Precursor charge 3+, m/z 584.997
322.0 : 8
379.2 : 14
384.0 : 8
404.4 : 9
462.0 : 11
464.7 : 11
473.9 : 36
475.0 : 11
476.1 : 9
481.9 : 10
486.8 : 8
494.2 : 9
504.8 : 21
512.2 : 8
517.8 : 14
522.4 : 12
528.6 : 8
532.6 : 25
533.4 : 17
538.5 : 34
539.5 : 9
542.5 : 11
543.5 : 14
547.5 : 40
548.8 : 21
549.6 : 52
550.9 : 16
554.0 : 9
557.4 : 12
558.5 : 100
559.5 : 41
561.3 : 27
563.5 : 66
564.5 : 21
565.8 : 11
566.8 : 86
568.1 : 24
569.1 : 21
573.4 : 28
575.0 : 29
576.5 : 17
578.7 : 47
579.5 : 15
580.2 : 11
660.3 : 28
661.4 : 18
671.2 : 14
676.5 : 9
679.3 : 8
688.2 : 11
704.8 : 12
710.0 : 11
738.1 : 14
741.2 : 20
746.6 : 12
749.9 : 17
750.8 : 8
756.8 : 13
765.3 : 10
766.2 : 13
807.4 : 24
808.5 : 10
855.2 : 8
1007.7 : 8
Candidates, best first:
1) AGLHAKPASLFVQTANK	high
Calculated monoisotopic mass: 1751.9683 Da | Explained intensity: 20% | Backbone bonds with an ion: 5 of 16 | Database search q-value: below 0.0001
What each peak is: y6-H2O(2+) = 322.0, b4 = 379.2, b10(2+) = 473.9, y9(2+) or y14(3+) = 504.8, b11-H2O(2+) = 538.5, b11(2+) = 547.5, y5 = 561.3, y6 = 660.3, y13(2+) = 688.2, y7 = 807.4, y7 13C = 808.5, y9 = 1007.7

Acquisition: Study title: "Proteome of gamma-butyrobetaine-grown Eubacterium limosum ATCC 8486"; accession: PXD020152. Species: Eubacterium limosum. Experimental condition: strain: ATCC 8486; genome: CP019962.1; material: cells; treatment: gamma-butyrobetaine as growth substrate; dose: 50 mM; medium: defined anaerobic low salt medium. The proteins had been digested by trypsin. The experiment used Orbitrap Fusion as its mass spectrometer. Expect fragment mass errors of up to 0.5 m/z.